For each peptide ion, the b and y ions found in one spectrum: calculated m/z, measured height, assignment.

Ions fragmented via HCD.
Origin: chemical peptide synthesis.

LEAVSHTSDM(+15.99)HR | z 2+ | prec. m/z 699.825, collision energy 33
175.119 27 y1
243.134 80 b2
314.171 100 b3
450.193 25 y7^2
459.213 19 y3
493.709 27 y8^2
543.243 27 y9^2
578.762 41 y10^2
661.272 30 y5
738.378 15 b7
762.320 41 y6
899.379 41 y7
986.411 68 y8

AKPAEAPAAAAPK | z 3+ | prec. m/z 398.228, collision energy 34
147.113 20 y1
200.139 9 b2
244.166 100 y2
297.192 5 b3
313.187 19 y7^2
315.203 22 y3
386.240 10 y4
457.277 34 y5
497.272 17 b5
528.314 37 y6
568.309 13 b6
625.367 19 y7
896.484 7 y10

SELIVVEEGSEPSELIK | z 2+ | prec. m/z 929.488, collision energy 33
147.113 100 y1
260.197 13 y2
330.166 75 b3
443.250 62 b4
542.318 59 b5
641.387 22 b6
770.429 14 b7
899.472 14 b8

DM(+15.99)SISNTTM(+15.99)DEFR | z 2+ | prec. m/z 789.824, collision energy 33
175.119 20 y1
263.070 96 b2
322.187 26 y2
350.102 51 b3
451.230 24 y3
463.186 3 b4
550.218 4 b5
566.257 12 y4
713.292 7 y5
814.340 20 y6
915.388 18 y7
1013.391 3 b9
1029.431 22 y8
1116.463 100 y9
1229.547 14 y10
1316.579 26 y11

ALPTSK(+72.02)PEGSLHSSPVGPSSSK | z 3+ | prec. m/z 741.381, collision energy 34
147.113 11 y1
185.128 13 b2
234.145 6 y2
321.177 8 y3
331.179 1 y7^2
379.706 2 y8^2
505.262 14 y5
535.267 12 y11^2
562.283 34 y6
661.352 5 y7
663.836 8 y14^2
728.357 5 y15^2
758.404 38 y8
776.884 100 y16^2
845.436 24 y9
876.942 8 y17^2
920.458 19 y18^2
932.468 35 y10
951.484 5 b19^2
970.982 17 y19^2
1019.508 15 y20^2
1069.527 19 y11
1182.611 6 y12
1269.643 3 y13
1326.665 7 y14
1552.760 28 y16

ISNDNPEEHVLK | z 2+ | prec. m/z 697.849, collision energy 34
147.113 21 y1
201.123 18 b2
260.197 18 y2
315.166 3 b3
359.265 8 y3
426.235 16 y7^2
430.193 10 b4
496.324 22 y4
540.770 2 y9^2
597.791 3 y10^2
625.367 13 y5
641.307 8 y11^2
754.409 8 y6
851.462 100 y7
965.505 26 y8
1036.433 7 b9
1080.532 18 y9
1135.501 9 b10
1194.575 22 y10
1248.585 3 b11
1281.607 21 y11